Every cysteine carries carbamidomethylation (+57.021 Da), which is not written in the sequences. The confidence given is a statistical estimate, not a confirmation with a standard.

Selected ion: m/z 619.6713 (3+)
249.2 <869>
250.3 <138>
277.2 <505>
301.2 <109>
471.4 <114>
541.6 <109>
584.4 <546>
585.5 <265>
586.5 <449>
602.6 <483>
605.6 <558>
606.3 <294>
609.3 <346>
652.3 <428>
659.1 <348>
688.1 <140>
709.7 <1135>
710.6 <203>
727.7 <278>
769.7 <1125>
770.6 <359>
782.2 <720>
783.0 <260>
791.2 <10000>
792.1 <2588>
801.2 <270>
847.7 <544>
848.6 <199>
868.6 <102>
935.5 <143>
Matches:
1) YLYTLVITDK[Carbamyl]EKAEK: 0.40
2) YLYTLVITDKEK[Carbamyl]AEK: 0.35
3) YLYTLVITDKEKAEK[Carbamyl]: 0.05
4) something unlisted: 0.20
Precursor neutral mass: 1855.992 Da
Assignments, taking the likeliest candidate: a2 (249.2), b2 (277.2), y10++ (602.6), y11++ (659.1), y12++ (709.7), y13++ (791.2)

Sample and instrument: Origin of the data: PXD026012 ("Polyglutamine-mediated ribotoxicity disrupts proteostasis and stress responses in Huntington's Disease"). Organisms in this study: Homo sapiens and Mus musculus. Sample conditions: method: CID, ion trap MS/MS peak list (MaxQuant). Digestion was done with trypsin. MS2 resolution: low (0.5 m/z tolerance).